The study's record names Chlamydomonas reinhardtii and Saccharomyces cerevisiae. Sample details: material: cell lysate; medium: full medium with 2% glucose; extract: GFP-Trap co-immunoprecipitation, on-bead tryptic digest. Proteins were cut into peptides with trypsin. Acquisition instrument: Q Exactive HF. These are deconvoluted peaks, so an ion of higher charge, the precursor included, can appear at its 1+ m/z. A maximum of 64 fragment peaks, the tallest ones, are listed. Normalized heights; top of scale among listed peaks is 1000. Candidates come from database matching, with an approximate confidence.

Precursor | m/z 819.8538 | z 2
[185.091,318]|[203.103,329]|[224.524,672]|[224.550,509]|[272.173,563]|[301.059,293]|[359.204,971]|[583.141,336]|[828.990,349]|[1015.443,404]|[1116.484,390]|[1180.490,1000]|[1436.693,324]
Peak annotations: 185.09 = b2-H2O | 203.10 = b2 | 272.17 = y2 | 359.20 = y3 | 1015.44 = y9-CH4SO | 1180.49 = y10
Top hit: TTGAQTNM(ox)ESNESPR
Reliability: 90%
Alternatives: none in contention
Mods: oxidation on M8
Molecular formula: C62H103N21O29S
Precursor error: -1.3 ppm
Intensity explained: 56%
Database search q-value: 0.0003